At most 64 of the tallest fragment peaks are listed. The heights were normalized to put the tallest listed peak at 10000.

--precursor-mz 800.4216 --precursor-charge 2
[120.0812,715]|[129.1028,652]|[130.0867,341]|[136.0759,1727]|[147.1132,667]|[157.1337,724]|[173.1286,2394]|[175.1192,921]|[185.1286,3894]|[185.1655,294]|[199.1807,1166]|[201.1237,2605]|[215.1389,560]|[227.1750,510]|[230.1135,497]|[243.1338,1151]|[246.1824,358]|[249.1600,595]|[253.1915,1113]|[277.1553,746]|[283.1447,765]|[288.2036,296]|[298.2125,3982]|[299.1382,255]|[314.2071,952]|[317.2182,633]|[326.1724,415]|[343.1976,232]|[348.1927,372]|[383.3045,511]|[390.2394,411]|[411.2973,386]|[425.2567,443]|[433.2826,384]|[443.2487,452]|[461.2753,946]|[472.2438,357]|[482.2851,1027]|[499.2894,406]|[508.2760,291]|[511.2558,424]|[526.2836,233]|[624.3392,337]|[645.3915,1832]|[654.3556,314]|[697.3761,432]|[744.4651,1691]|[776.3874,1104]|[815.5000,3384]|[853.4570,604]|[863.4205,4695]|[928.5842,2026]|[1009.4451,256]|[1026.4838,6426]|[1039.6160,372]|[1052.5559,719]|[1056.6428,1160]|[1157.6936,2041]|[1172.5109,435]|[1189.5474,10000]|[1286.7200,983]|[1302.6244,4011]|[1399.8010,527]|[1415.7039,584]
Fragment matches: {"175.12": "y1", "288.20": "y2", "482.29": "y4", "776.39": "y6", "863.42": "y7", "1026.48": "y8", "1189.55": "y9", "1302.62": "y10", "1415.70": "y11", "185.13": "b2", "298.21": "b3", "411.30": "b4", "1172.51": "y9-17", "157.13": "a2", "383.30": "a4", "199.18": "int II-28", "227.18": "int II", "249.16": "int IY-28", "277.16": "int IY", "390.24": "int IIY", "461.28": "int AIIY", "136.08": "immonium Y"}
Top hit: IAIIYYSMYGHIR
ID confidence: 0.99
PTMs: none; Molecular formula: C76H114N18O18S; Monoisotopic mass: 1598.8279 Da; Explained intensity: 57%; Backbone bonds with an ion: 9 of 12; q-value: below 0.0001; Organism: Sordaria macrospora; Residues whose order the peaks leave open: I1-A2, M8-Y9, G10-H11

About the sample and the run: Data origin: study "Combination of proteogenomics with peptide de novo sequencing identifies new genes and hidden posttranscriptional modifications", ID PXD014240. The sample comes from Sordaria macrospora. Recorded for this sample: strain: R19027 (wild type); genotype: wild type; genome: PRJNA391581; material: mycelium; time: 7 days; medium: BMM liquid medium; method: trypsin digestion, pH 8. Proteins were subjected to digestion with trypsin.